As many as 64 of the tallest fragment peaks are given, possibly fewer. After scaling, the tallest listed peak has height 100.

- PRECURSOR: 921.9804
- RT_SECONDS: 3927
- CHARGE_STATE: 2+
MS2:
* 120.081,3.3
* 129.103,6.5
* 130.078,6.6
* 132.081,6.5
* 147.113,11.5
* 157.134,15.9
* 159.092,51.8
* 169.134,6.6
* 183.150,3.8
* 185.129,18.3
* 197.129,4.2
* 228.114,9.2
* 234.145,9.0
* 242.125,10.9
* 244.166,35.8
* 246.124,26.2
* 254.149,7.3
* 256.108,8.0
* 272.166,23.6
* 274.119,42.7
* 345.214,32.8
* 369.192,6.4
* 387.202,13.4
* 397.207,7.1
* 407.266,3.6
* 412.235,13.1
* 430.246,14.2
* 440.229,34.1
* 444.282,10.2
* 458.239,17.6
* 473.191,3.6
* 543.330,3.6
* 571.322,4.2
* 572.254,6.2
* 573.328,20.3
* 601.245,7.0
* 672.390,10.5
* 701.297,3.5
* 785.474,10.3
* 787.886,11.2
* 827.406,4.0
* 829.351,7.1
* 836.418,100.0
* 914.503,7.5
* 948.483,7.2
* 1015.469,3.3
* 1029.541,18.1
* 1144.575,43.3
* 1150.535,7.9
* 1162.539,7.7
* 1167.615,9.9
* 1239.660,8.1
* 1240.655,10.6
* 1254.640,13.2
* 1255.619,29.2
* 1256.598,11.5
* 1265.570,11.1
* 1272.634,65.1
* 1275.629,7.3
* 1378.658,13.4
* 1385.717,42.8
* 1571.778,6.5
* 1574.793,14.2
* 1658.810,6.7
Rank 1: ALSWIQDDELVEVTPK
Chance of being right: 0.99
Elemental formula: C83H131N19O28; Theoretical neutral mass: 1841.9411 Da; Mass error: +2.8 ppm; Cleavages seen: 14 of 15; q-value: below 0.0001; Protein match: Large ribosomal subunit assembly factor BipA (bipA, Q578Z6); Position in protein: 567-582; Order not fixed by the main ion series: A1-L2
What each peak is:
- y1-H2O, 129.103
- y1, 147.113
- a2, 157.134
- W immonium, 159.092
- b2, 185.129
- y2, 244.166
- int SW-CO, 246.124
- b3-H2O, 254.149
- int SW-H2O, 256.108
- int SW, 274.119
- y3, 345.214
- int LSW-H2O, 369.192
- int LSW, 387.202
- a4, 430.246
- b4-H2O, 440.229
- y4, 444.282
- b4, 458.239
- int DDEL, 473.191
- a5, 543.330
- b5, 571.322
- y5, 573.328
- y6, 672.390
- y7, 785.474
- y8, 914.503
- y9, 1029.541
- y10, 1144.575
- y11-H2O, 1254.640
- y11-NH3, 1255.619
- y11, 1272.634
- y12, 1385.717
- y13, 1571.778
- y14, 1658.810

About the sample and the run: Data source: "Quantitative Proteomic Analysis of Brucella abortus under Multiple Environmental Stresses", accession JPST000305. The sample originates from Brucella abortus. Experimental condition: strain: 104-M; material: cells. Digestion: trypsin. The mass spectrometer was Q Exactive.